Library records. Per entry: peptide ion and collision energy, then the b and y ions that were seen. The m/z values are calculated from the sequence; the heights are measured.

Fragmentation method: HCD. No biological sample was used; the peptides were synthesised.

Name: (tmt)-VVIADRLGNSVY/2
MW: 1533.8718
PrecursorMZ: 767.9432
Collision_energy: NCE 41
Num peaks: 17
182.081 14 y(1)
281.150 5 y(2)
329.239 100 b(1)
428.307 63 b(2)
442.282 6 b(6)(2+)
527.335 2 b(8)(2+)
541.391 41 b(3)
584.356 5 b(9)(2+)
612.428 17 b(4)
627.872 9 b(10)(2+)
677.406 3 b(11)(2+)
727.455 26 b(5)
808.431 34 y(7)
923.458 2 y(8)
994.495 10 y(9)
1107.579 10 y(10)
1206.648 20 y(11)

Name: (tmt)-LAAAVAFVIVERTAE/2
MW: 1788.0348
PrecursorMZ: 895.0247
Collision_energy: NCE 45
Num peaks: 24
148.060 8 y(1)
320.145 3 y(3)
343.254 100 b(1)
414.291 93 b(2)
476.246 34 y(4)
485.328 79 b(3)
532.293 2 y(9)(2+)
556.366 91 b(4)
605.289 7 y(5)
655.434 55 b(5)
704.357 5 y(6)
726.471 79 b(6)
817.441 5 y(7)
873.540 30 b(7)
916.510 5 y(8)
972.608 9 b(8)
1063.578 3 y(9)
1085.692 2 b(9)
1134.615 7 y(10)
1233.684 3 y(11)
1304.721 4 y(12)
1313.803 1 b(11)
1375.758 3 y(13)
1446.795 6 y(14)

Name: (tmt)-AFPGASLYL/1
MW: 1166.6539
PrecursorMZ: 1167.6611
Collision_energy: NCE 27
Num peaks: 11
295.165 1 y(2)
301.207 25 b(1)
448.276 100 b(2)
545.328 6 b(3)
602.350 12 b(4)
673.387 35 b(5)
720.393 71 y(7)
760.419 36 b(6)
867.461 30 y(8)
873.503 57 b(7)
1036.567 50 b(8)

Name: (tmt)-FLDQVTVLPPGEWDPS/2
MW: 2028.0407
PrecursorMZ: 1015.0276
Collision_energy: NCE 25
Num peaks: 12
203.103 36 y(2)
318.130 4 y(3)
504.209 2 y(4)
605.350 4 b(3)
733.408 2 b(4)
787.326 3 y(7)
832.477 7 b(5)
884.378 100 y(8)
933.524 5 b(6)
997.463 11 y(9)
1032.593 23 b(7)
1145.677 93 b(8)

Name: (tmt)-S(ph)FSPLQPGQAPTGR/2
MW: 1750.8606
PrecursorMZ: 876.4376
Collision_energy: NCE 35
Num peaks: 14
175.119 40 y(1)
232.140 7 y(2)
397.169 23 b(1)
430.241 26 y(4)
501.278 15 y(5)
631.269 6 b(3)
686.358 10 y(7)
783.411 100 y(8)
911.469 14 y(9)
969.464 23 b(6)
1024.553 8 y(10)
1121.606 60 y(11)
1208.638 22 y(12)
1355.707 19 y(13)

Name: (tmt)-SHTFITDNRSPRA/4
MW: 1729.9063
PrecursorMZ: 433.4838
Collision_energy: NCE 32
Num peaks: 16
227.634 12 b(2)(2+)
246.156 1 y(2)
278.158 18 b(3)(2+)
293.675 1 y(5)(2+)
317.202 6 b(1)
350.696 100 y(6)(2+)
351.692 17 b(4)(2+)
430.241 8 y(4)
454.261 26 b(2)
458.733 27 y(8)(2+)
515.275 53 y(9)(2+)
516.272 15 b(7)(2+)
555.309 8 b(3)
588.810 35 y(10)(2+)
639.333 10 y(11)(2+)
702.377 6 b(4)

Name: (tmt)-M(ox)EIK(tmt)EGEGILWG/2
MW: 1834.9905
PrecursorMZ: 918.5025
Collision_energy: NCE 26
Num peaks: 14
262.119 3 y(2)
375.203 3 y(3)
377.206 3 b(1)
506.248 4 b(2)
619.332 2 b(3)
646.352 13 b(7)(2+)
674.863 7 b(8)(2+)
731.405 48 b(9)(2+)
787.947 100 b(10)(2+)
880.987 53 b(11)(2+)
1105.633 2 b(5)
1217.673 1 y(9)
1330.757 1 y(10)
1461.802 1 b(9)

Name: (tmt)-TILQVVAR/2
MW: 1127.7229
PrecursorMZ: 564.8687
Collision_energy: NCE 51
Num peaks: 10
175.119 86 y(1)
246.156 14 y(2)
331.218 61 b(1)
345.224 8 y(3)
444.302 100 b(2)
557.386 77 b(3)
572.352 5 y(5)
685.445 59 b(4)
784.513 5 b(5)
798.520 2 y(7)

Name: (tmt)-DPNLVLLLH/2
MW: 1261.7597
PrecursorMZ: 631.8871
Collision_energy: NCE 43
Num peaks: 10
156.077 100 y(1)
269.161 16 y(2)
345.197 30 b(1)
382.245 2 y(3)
442.250 3 b(2)
556.293 46 b(3)
669.377 93 b(4)
768.445 88 b(5)
881.529 51 b(6)
994.613 9 b(7)

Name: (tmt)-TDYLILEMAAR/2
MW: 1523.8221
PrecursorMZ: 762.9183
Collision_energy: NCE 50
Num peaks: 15
175.119 55 y(1)
246.156 8 y(2)
317.193 6 y(3)
331.218 13 b(1)
446.245 100 b(2)
448.234 17 y(4)
577.276 3 y(5)
609.308 64 b(3)
690.360 4 y(6)
722.392 55 b(4)
803.444 2 y(7)
835.476 19 b(5)
916.528 1 y(8)
948.560 3 b(6)
1079.592 3 y(9)

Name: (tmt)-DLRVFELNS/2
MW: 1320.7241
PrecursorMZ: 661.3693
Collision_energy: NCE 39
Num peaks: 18
106.050 4 y(1)
220.093 18 y(2)
333.177 3 y(3)
345.197 71 b(1)
357.229 8 b(4)(2+)
430.763 17 b(5)(2+)
458.281 15 b(2)
489.274 1 y(8)(2+)
495.285 100 b(6)(2+)
551.827 22 b(7)(2+)
608.848 39 b(8)(2+)
614.382 5 b(3)
713.451 2 b(4)
860.519 3 b(5)
864.457 2 y(7)
977.541 65 y(8)
989.562 13 b(6)
1102.646 4 b(7)